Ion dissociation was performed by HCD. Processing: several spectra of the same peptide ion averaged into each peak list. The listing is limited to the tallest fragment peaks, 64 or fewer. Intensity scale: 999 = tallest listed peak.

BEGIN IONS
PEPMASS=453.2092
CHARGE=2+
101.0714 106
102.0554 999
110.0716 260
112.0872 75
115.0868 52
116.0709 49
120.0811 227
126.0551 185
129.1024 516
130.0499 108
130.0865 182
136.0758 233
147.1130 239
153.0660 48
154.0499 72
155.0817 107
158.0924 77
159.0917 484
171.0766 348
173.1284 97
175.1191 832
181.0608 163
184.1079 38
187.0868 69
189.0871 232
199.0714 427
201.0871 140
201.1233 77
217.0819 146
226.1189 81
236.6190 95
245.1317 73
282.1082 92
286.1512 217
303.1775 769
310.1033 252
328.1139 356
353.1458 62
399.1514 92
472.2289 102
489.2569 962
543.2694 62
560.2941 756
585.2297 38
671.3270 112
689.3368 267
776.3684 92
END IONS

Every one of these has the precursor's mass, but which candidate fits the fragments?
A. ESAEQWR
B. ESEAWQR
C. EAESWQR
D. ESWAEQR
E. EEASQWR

B (ESEAWQR).

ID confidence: 99%
Assigned peaks: 101.0714 = imm Q; 102.0554 = a1; 112.0872 = imm R-NH3; 158.0924 = y1-NH3; 159.0917 = imm W; 175.1191 = y1; 189.0871 = a2; 199.0714 = b2-H2O; 201.0871 = int EA; 217.0819 = b2; 286.1512 = y2-NH3; 303.1775 = y2; 328.1139 = b3-H2O; 399.1514 = b4-H2O; 472.2289 = y3-NH3; 489.2569 = y3; 543.2694 = y4-NH3; 560.2941 = y4; 585.2297 = b5-H2O; 671.3270 = y5-H2O; 689.3368 = y5; 776.3684 = y6